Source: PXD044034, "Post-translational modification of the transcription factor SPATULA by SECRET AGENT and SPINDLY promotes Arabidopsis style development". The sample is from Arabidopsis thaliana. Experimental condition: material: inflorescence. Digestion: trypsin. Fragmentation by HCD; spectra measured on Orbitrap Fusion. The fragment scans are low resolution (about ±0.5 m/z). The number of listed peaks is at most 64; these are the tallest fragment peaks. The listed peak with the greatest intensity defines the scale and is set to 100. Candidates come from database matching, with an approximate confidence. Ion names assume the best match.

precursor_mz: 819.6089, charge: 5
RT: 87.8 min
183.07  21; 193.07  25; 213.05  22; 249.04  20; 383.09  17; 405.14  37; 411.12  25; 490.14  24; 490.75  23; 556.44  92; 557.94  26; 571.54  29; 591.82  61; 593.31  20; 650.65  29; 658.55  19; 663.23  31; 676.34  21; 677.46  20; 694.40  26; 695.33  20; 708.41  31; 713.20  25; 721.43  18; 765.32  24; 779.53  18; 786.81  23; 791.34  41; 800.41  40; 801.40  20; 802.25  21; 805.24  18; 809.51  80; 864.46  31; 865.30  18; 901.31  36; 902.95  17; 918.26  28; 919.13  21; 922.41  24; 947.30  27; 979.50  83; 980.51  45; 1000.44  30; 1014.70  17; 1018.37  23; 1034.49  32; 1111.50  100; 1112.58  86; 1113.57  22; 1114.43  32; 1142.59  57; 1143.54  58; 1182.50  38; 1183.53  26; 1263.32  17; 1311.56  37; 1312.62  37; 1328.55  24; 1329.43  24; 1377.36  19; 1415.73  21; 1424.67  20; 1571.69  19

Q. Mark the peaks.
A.
ion	m/z
b2	213.05
b7²⁺	405.14
y3	411.12
b9²⁺	490.14
y9²⁺	556.44
y10²⁺	591.82
y5	663.23
b6	708.41
b7-H2O	791.34
y6	800.41
y6 isotope	801.40
b7	809.51
y7	901.31
y23³⁺	918.26
b8	922.41
y24³⁺	947.30
b9	979.50
b9 isotope	980.51
y9	1111.50
y9 isotope	1112.58
b10	1142.59
y10	1182.50
y10 isotope	1183.53
y11	1311.56
y11 isotope	1312.62
y22²⁺	1328.55
y12	1424.67
y13	1571.69

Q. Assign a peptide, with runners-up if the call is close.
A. DPERPITIGYISPDFFTHSVSYFIEAPLTHHDYTK, 99%

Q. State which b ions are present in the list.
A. b2, b6, b7, b8, b9 and b10.

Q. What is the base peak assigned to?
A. The m/z 1111.50 peak is y9, meaning the last 9 residues (PLTHHDYTK), charge 1+.